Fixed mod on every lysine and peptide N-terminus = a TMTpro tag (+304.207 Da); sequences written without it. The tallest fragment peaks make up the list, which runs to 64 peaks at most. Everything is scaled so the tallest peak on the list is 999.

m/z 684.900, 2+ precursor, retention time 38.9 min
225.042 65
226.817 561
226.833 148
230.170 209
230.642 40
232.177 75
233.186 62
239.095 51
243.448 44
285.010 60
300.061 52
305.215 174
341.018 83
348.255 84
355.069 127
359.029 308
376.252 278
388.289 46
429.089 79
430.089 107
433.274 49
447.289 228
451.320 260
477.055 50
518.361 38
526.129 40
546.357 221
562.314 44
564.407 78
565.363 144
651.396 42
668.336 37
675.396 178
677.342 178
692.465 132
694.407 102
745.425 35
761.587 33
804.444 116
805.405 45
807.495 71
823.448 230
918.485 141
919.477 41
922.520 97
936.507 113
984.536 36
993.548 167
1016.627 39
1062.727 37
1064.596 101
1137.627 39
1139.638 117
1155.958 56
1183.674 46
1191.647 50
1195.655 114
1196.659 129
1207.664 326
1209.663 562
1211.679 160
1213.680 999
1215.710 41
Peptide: AAVEENK
How sure: 99%
Chemical formula: C47[13C]14H103N11[15N]4O19; Calculated mass: 1367.7906 Da; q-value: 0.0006
Peak assignments: 305.215 -> intact tag; 348.255 -> a1; 376.252 -> b1; 447.289 -> b2; 451.320 -> y1; 518.361 -> a3; 546.357 -> b3; 565.363 -> y2; 675.396 -> b4; 694.407 -> y3; 804.444 -> b5; 823.448 -> y4; 918.485 -> b6; 922.520 -> y5; 993.548 -> y6

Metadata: The proteins were cleaved with trypsin. The instrument was Orbitrap Fusion Lumos.